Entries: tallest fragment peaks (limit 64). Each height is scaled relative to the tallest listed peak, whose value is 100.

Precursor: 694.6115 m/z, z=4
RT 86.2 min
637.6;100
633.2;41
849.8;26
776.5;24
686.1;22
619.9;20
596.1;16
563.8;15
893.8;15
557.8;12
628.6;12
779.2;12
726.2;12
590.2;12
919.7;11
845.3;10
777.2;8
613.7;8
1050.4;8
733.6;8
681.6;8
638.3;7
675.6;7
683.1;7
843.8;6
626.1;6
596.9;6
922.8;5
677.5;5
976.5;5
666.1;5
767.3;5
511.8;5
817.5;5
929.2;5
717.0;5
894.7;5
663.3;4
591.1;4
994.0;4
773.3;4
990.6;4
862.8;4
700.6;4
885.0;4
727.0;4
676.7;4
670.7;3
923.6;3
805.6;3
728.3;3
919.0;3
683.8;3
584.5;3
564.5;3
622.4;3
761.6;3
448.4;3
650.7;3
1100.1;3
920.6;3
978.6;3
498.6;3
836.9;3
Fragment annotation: y15³⁺ = 563.8; y16³⁺ = 596.1; y17³⁺ = 619.9; y6 = 628.6; y12²⁺ = 675.6; y13²⁺ = 726.2; y14²⁺ = 776.5; y21³⁺ = 779.2; y15²⁺ = 845.3; y23³⁺ = 849.8; y16²⁺ = 893.8; b9 = 990.6; y19²⁺ = 1050.4
Assignment: NDPDK(+8)VLEAPHTTVIDR(+10)LDEATAAR(+10)
Estimated confidence: high
Elemental formula: C98[13C]18H191N25[15N]10O42; Error: -0.9 ppm; Protein: Probable glycine dehydrogenase (decarboxylating) subunit 2 (gcvPB, A6QH79); Organism: Staphylococcus aureus; Neutral mass: 2774.417 Da

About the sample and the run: Taxonomy: Staphylococcus aureus subsp. aureus str. Newman. The digestion used trypsin. Frag. method: CID. Expect fragment mass errors of up to 0.5 m/z.